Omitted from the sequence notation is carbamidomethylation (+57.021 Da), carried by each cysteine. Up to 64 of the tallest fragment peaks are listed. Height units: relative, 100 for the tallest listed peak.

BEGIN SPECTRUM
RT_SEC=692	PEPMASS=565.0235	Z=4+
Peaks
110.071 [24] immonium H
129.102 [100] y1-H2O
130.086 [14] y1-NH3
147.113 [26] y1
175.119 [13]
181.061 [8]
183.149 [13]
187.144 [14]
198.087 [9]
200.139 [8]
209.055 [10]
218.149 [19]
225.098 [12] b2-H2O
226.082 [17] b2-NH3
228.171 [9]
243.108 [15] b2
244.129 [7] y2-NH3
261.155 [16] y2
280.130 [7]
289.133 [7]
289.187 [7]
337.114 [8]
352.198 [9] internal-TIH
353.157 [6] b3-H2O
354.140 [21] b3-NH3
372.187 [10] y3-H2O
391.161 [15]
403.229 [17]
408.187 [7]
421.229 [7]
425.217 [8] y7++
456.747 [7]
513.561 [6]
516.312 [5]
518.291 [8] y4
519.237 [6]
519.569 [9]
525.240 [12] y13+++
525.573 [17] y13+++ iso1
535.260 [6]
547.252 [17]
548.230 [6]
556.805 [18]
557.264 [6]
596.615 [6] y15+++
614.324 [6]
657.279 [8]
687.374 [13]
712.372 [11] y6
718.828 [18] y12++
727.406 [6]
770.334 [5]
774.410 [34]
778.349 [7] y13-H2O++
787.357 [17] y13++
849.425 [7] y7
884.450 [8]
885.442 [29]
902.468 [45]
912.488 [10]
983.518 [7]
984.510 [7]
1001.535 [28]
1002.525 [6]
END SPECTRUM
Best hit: QNQVTIHSQDQEHGHKENK
Reliability: almost certain
Formula: C92H145N33O34
Theoretical neutral mass: 2256.0632 Da
Intensity explained: 45%
Bonds covered: 9 of 18
Taxon: Homo sapiens

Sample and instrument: The sample was taken from Homo sapiens. Conditions of this sample: clinical group: histologically normal; time: adult; material: prostate; extract: basic reversed-phase peptide fractionation; method: basic reversed-phase fractionation, LTQ Orbitrap Elite; fraction: 14. The technique used to fragment the peptides was HCD.